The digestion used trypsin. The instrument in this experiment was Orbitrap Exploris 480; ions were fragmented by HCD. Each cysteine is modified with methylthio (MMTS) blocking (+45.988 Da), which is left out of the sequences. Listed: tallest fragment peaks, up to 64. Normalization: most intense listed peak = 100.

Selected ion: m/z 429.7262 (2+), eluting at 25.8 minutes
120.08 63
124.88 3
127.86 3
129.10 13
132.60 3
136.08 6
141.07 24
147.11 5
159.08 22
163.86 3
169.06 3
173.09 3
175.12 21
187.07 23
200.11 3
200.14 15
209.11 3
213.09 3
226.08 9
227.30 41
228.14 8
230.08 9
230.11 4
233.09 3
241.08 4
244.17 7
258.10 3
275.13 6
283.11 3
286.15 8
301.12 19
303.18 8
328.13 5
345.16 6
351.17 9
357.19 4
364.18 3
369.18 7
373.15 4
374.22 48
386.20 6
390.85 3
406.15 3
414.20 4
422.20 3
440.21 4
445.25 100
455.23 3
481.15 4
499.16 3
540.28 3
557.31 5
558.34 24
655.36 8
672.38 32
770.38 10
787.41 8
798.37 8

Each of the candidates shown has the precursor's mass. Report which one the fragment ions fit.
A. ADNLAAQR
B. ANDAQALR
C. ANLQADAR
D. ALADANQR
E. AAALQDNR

A
Count of matched b and y ions: 10 for A, 4 for B, 2 for C, 3 for D and 2 for E.

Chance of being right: 99%
Peaks accounted for:
159.08  a2
169.06  b2-H2O
175.12  y1
187.07  b2
200.11  int AQ
200.14  int NL-CO
228.14  int NL
230.08  int DN
283.11  b3-H2O
286.15  y2-NH3
301.12  b3
303.18  y2
357.19  y3-NH3
374.22  y3
386.20  a4
414.20  b4
445.25  y4
558.34  y5
655.36  y6-NH3
672.38  y6
770.38  y7-NH3
787.41  y7